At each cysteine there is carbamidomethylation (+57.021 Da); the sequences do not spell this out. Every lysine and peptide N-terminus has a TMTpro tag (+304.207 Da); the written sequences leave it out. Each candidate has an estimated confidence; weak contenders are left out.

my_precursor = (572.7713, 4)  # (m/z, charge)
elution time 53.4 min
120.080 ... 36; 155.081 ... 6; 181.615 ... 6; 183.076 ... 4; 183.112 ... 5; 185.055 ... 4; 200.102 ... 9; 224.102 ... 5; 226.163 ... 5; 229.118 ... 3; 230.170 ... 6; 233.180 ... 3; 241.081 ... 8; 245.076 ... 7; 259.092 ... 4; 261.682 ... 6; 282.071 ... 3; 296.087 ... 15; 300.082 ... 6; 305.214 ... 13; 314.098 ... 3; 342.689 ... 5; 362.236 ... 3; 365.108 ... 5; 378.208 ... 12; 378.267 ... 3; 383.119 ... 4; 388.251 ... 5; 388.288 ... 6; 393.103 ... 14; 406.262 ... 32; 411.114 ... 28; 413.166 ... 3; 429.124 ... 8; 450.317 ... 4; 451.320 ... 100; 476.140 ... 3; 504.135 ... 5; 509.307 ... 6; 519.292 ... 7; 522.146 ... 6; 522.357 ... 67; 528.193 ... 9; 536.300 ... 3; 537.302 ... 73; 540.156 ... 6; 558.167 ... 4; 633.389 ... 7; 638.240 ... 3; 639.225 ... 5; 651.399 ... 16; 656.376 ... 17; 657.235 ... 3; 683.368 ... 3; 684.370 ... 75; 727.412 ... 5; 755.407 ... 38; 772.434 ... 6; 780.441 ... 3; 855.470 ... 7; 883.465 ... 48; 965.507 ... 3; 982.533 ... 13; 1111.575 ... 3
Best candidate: TMFAQVES[+79.9663]DDEEAK
ID confidence: 99%
Close rivals: none found
Chemical formula: C82[13C]14H153N18[15N]4O37PS
Calculated monoisotopic mass: 2287.0576 Da
Precursor error: -0.7 ppm
Measured neutral mass: 2287.056 Da
Fragment annotation:
120.080 ... 36 <F immonium>; 155.081 ... 6 <none>; 181.615 ... 6 <none>; 183.076 ... 4 <none>; 183.112 ... 5 <none>; 185.055 ... 4 <none>; 200.102 ... 9 <int AQ>; 224.102 ... 5 <none>; 226.163 ... 5 <y(1) 2+>; 229.118 ... 3 <int VE>; 230.170 ... 6 <none>; 233.180 ... 3 <none>; 241.081 ... 8 <int EE-H2O>; 245.076 ... 7 <int DE>; 259.092 ... 4 <int EE>; 261.682 ... 6 <y(2) 2+>; 282.071 ... 3 <none>; 296.087 ... 15 <none>; 300.082 ... 6 <none>; 305.214 ... 13 <whole tag>; 314.098 ... 3 <none>; 342.689 ... 5 <none>; 362.236 ... 3 <none>; 365.108 ... 5 <none>; 378.208 ... 12 <none>; 378.267 ... 3 <a(1)>; 383.119 ... 4 <none>; 388.251 ... 5 <none>; 388.288 ... 6 <none>; 393.103 ... 14 <none>; 406.262 ... 32 <b(1)>; 411.114 ... 28 <none>; 413.166 ... 3 <none>; 429.124 ... 8 <none>; 450.317 ... 4 <none>; 451.320 ... 100 <y(1)>; 476.140 ... 3 <none>; 504.135 ... 5 <none>; 509.307 ... 6 <a(2)>; 519.292 ... 7 <b(2)-H2O>; 522.146 ... 6 <none>; 522.357 ... 67 <y(2)>; 528.193 ... 9 <none>; 536.300 ... 3 <none>; 537.302 ... 73 <b(2)>; 540.156 ... 6 <none>; 558.167 ... 4 <none>; 633.389 ... 7 <y(3)-H2O>; 638.240 ... 3 <none>; 639.225 ... 5 <none>; 651.399 ... 16 <y(3)>; 656.376 ... 17 <a(3)>; 657.235 ... 3 <none>; 683.368 ... 3 <none>; 684.370 ... 75 <b(3)>; 727.412 ... 5 <a(4)>; 755.407 ... 38 <b(4)>; 772.434 ... 6 <none>; 780.441 ... 3 <y(4)>; 855.470 ... 7 <a(5)>; 883.465 ... 48 <b(5)>; 965.507 ... 3 <b(6)-NH3>; 982.533 ... 13 <b(6)>; 1111.575 ... 3 <b(7)>

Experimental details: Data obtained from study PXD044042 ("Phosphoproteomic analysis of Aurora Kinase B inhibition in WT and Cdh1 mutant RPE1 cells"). Organism: Homo sapiens. Sample details: strain: RPE1; material: cells; tmt mix: wild type and Cdh1 mutant, barasertib and untreated. The protease used was trypsin. MS2 spectra: HCD, acquired on Orbitrap Eclipse.